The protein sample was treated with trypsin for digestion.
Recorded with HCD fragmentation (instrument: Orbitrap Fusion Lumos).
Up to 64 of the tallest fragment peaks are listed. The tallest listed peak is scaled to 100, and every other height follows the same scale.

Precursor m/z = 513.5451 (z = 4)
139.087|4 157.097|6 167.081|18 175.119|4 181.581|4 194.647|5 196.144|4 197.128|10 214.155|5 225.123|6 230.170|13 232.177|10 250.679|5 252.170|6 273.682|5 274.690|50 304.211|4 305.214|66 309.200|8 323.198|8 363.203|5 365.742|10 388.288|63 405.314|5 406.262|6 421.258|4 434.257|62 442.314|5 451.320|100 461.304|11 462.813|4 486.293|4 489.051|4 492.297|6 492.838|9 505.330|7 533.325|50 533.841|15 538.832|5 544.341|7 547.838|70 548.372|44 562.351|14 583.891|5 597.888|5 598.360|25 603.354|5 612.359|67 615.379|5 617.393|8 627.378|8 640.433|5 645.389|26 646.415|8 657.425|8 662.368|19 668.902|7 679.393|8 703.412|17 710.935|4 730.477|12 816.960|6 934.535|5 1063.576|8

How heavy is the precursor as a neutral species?
Using (m/z − 1.00728) × 4, the mass is 2050.151 Da.

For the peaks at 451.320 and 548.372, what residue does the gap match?
They sit 97.052 apart, and that matches proline (P) (residue mass 97.053).

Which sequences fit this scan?
[+304.2071]-EVEK[+304.2071]ELS[+79.9663]PK[+304.2071] - 99%

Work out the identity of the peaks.
451.320,y1+
548.372,y2+
274.690,y2++
434.257,b1+
533.325,b2+
662.368,b3+
547.838,b4++
612.359,b5++
668.902,b6++
617.393,y3-H3PO4+
309.200,y3-H3PO4++
730.477,y4-H3PO4+
365.742,y4-H3PO4++
646.415,y6-H3PO4++
710.935,y7-H3PO4++
538.832,b4-H2O++
603.354,b5-H2O++
703.412,b7-H3PO4++
406.262,a1+
505.330,a2+
489.051,p-H3PO4++++
544.341,int. EK[+304.2071]-H2O
562.351,int. EK[+304.2071]
305.214,cleaved tag

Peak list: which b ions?
b1, b2, b3, b4, b5 and b6.

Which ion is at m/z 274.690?
The peak at m/z 274.690 comes from y2++, that is, the last 2 residues (PK), charge 2+.

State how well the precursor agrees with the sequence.
The deviation from the calculated m/z of 513.5456 is -1.0 ppm.